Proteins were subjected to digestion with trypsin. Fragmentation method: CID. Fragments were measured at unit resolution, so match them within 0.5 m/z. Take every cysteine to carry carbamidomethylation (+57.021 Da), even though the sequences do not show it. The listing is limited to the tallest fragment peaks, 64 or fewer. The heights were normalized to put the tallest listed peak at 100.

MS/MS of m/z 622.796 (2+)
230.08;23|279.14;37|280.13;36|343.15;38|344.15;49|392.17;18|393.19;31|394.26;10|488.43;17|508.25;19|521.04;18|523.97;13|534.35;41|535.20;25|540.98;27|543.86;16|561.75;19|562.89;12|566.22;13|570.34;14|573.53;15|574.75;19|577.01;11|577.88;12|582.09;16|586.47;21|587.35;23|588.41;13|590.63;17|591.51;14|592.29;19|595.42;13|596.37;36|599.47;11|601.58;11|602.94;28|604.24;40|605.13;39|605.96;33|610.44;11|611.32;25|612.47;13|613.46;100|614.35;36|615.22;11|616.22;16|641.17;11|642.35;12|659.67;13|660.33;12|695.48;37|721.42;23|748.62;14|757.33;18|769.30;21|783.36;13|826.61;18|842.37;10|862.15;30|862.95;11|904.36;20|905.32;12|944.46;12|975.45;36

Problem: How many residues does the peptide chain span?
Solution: Residues: 12.

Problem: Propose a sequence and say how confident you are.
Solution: IGVAM[Oxidation]DYSASSK (0.99)

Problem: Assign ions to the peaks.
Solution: precursor-H2O^2+ at 613.46, y9 at 975.45, y8 at 904.36, y7 at 757.33, y4 at 392.17, b5 or y9^2+ at 488.43, y11^2+ at 566.22, y8 iso1 at 905.32, y6 at 642.35

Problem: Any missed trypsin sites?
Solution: No, none.

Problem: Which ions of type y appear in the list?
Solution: y4, y6, y7, y8, y9 and y11.